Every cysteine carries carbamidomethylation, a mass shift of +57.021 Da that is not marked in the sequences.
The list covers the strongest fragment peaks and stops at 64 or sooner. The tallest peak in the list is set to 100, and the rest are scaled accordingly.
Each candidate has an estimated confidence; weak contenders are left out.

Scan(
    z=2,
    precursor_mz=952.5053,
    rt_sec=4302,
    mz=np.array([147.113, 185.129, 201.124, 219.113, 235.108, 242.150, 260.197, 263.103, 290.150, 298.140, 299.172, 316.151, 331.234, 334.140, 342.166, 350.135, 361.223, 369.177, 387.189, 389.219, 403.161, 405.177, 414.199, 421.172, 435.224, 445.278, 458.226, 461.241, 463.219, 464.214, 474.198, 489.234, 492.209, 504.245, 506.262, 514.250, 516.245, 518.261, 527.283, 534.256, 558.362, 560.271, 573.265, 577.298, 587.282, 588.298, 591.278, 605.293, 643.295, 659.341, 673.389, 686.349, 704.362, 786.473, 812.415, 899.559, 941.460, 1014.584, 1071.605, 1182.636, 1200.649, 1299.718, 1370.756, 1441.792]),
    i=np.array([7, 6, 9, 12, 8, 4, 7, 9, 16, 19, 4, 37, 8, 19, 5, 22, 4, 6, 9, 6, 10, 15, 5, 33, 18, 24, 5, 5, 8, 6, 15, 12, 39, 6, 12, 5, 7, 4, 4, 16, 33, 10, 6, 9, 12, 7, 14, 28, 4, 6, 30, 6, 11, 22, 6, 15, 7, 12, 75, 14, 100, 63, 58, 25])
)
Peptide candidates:
- LSDFAAVEGDIIDLNALK, high
Calculated mass: 1902.9939 Da
Backbone bonds with an ion: 16 of 17
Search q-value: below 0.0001
Source protein: Large ribosomal subunit protein uL15 (rplO, Q7MYH0)
Location: 79-96
Precursor neutral mass: 1902.996 Da
Stretches of unproven order: L1-S2
Fragment ions: 147.113 [y1 +K], 260.197 [y2 +L], 331.234 [y3 +A], 445.278 [y4 +N], 558.362 [y5 +L], 673.389 [y6 +D], 786.473 [y7 +I], 899.559 [y8 +I], 1014.584 [y9 +D], 1071.605 [y10 +G], 1200.649 [y11 +E], 1299.718 [y12 +V], 1370.756 [y13 +A], 1441.792 [y14 +A], 201.124 [b2 +LS], 316.151 [b3 +D], 463.219 [b4 +F], 534.256 [b5 +A], 605.293 [b6 +A], 704.362 [b7 +V], 1182.636 [y11-H2O], 298.140 [b3-H2O], 516.245 [b5-H2O], 587.282 [b6-H2O], 686.349 [b7-H2O], 435.224 [a4], 506.262 [a5], 577.298 [a6], 185.129 [AL internal], 219.113 [FA internal], 235.108 [DF-CO internal], 242.150 [AAV internal], 263.103 [DF internal], 290.150 [FAA internal], 299.172 [LNA internal], 334.140 [DFA internal], 350.135 [SDF internal], 389.219 [FAAV internal], 405.177 [DFAA internal], 414.199 [DLNA internal], 421.172 [SDFA internal]

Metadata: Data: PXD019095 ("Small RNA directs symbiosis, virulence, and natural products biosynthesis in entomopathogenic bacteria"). The sample was taken from Photorhabdus laumondii. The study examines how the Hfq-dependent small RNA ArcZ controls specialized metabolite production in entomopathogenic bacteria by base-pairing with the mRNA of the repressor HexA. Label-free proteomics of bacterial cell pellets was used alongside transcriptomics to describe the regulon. Digestion: trypsin. Instrument for these spectra: Q Exactive.